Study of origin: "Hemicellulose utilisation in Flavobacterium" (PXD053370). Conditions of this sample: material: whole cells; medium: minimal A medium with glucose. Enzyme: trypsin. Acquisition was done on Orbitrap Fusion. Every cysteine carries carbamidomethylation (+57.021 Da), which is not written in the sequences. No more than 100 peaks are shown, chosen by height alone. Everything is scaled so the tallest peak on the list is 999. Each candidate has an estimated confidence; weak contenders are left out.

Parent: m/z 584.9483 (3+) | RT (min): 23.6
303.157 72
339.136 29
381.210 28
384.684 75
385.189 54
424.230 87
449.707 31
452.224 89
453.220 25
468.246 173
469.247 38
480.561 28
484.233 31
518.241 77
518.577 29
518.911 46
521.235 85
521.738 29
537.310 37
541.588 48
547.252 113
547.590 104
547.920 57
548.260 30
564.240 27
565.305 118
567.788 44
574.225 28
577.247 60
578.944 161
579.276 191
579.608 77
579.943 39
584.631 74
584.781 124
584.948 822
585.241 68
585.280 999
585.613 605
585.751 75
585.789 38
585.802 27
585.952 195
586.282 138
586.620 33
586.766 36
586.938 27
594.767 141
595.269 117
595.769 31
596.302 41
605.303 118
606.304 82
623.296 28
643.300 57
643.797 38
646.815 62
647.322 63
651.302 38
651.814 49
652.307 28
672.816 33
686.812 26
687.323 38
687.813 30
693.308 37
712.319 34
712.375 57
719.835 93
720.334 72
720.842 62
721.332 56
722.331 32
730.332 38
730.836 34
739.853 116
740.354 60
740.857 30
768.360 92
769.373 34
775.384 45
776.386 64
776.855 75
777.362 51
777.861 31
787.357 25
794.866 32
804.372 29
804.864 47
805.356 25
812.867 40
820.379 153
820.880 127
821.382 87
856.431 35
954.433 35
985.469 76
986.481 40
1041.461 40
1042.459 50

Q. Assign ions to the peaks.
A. 303.157 y5++, 381.210 y3, 384.684 y6++, 385.189 y6++ isotope, 424.230 a4, 452.224 b4, 468.246 y4, 469.247 y4 isotope, 484.233 b9-H2O++, 518.241 y13+++, 518.577 y13+++ isotope, 518.911 y13+++ 2nd isotope, 521.235 y9++, 521.738 y9++ isotope, 537.310 a5, 547.252 y14+++, 547.590 y14+++ isotope, 547.920 y14+++ 2nd isotope, 548.260 y14+++ 3rd isotope, 565.305 b5, 578.944 prec-H2O+++, 579.276 prec-NH3+++, 579.608 prec-NH3+++ isotope, 579.943 prec-NH3+++ 2nd isotope, 584.948 prec+++, 585.280 prec+++ isotope, 585.613 prec+++ 2nd isotope, 594.767 y10++, 595.269 y10++ isotope, 595.769 y10++ 2nd isotope, 605.303 y5, 606.304 y5 isotope, 643.300 b11++, 643.797 b11++ isotope, 651.302 y11++, 686.812 b12++, 712.375 b6, 719.835 y12++, 720.334 y12++ isotope, 720.842 y12++ 2nd isotope, 730.332 b13++, 730.836 b13++ isotope, 768.360 y6, 776.855 y13++, 777.362 y13++ isotope, 777.861 y13++ 2nd isotope, 794.866 b14-H2O++, 820.379 y14++, 820.880 y14++ isotope, 821.382 y14++ 2nd isotope, 856.431 b8, 954.433 y8, 985.469 b9, 986.481 b9 isotope, 1041.461 y9, 1042.459 y9 isotope

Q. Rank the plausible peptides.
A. LSNHIFSGEYHSSFK
Confidence in the match: 99%
Alternative assignments: nothing close